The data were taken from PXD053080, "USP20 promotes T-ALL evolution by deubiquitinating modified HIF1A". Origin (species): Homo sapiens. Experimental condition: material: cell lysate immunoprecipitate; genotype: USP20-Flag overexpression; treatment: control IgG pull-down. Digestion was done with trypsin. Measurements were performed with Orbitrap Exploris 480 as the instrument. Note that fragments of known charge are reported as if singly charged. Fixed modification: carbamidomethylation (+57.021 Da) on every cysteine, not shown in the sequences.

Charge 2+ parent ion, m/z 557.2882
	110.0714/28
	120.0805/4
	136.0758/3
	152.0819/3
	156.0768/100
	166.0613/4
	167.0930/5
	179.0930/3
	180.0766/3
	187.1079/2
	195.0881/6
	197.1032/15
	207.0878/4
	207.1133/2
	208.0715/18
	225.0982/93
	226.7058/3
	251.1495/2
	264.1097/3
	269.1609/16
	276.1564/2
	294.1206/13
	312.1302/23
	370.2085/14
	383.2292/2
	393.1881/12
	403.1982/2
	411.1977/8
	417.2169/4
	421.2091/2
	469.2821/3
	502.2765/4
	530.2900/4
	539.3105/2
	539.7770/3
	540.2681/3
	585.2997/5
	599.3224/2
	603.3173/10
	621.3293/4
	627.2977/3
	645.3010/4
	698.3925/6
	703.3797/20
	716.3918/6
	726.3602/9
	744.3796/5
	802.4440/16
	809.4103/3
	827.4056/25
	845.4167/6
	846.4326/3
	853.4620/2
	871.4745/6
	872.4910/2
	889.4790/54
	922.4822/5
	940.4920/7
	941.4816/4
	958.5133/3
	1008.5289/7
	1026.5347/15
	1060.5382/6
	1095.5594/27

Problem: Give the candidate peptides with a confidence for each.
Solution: SHSVFSVTIH - 99%

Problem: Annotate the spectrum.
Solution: 156.08 = y1; 269.16 = y2; 370.21 = y3; 469.28 = y4; 703.38 = y6; 802.44 = y7; 889.48 = y8; 1026.53 = y9; 225.10 = b2; 312.13 = b3; 411.20 = b4; 645.30 = b6; 845.42 = b8; 958.51 = b9; 251.15 = y2-H2O; 871.47 = y8-H2O; 1008.53 = y9-H2O; 207.09 = b2-H2O; 294.12 = b3-H2O; 393.19 = b4-H2O; 627.30 = b6-H2O; 726.36 = b7-H2O; 827.41 = b8-H2O; 940.49 = b9-H2O; 197.10 = a2; 187.11 = internal SV; 421.21 = internal SVFS; 110.07 = immonium H; 120.08 = immonium F

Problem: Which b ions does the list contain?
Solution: b2, b3, b4, b6, b8 and b9.

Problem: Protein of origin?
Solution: Kinesin-like protein KIF11 (KIF11, P52732), residues 235 to 244.

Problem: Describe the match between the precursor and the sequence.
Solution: m/z calculated: 557.2880. Resulting error: +0.3 ppm.